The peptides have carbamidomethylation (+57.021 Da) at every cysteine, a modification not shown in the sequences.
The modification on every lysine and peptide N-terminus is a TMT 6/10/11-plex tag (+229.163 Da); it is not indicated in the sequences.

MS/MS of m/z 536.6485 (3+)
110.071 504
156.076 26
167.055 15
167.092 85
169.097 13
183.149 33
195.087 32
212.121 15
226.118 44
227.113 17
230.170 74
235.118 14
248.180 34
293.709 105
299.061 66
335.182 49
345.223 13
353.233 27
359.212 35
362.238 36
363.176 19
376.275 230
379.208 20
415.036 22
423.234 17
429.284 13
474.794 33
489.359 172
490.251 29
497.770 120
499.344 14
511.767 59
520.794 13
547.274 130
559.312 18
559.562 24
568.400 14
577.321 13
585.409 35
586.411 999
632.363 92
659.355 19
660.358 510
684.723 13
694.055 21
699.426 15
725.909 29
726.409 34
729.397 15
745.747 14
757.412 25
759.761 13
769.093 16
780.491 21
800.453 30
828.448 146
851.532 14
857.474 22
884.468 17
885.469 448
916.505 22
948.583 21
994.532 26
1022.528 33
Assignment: EMGLPAGHPLK [very strong]
Theoretical neutral mass: 1606.9271 Da; Intensity explained: 83%; Bond coverage: 10 of 10; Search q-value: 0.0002; Species: Chaetomium thermophilum; Measured neutral mass: 1606.924 Da; Order not fixed by the main ion series: none
Labelled peaks: 376.28 (y1+), 489.36 (y2+), 586.41 (y3+), 293.71 (y3++), 362.24 (y4++), 780.49 (y5+), 851.53 (y6+), 948.58 (y7+), 474.79 (y7++), 359.21 (b1+), 490.25 (b2+), 547.27 (b3+), 660.36 (b4+), 757.41 (b5+), 828.45 (b6+), 885.47 (b7+), 1022.53 (b8+), 511.77 (b8++), 568.40 (y3-H2O+), 632.36 (a4+), 800.45 (a6+), 857.47 (a7+), 994.53 (a8+), 167.09 (int. GH-CO), 169.10 (int. PA), 195.09 (int. GH), 226.12 (int. PAG), 235.12 (int. HP), 363.18 (int. PAGH), 110.07 (imm. H), 230.17 (whole tag)

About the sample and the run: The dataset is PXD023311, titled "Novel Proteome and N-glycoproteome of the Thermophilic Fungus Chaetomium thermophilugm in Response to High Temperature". The sample comes from Thermochaetoides thermophila. Sample details: strain: CGMCC 3.17990; material: mycelium; medium: CCM medium; time: 3 days growth; temperature: 30, 50 and 55 °C mixed in one TMT set; fraction: 10. Proteins were subjected to digestion with trypsin. These are HCD spectra acquired on Q Exactive Plus.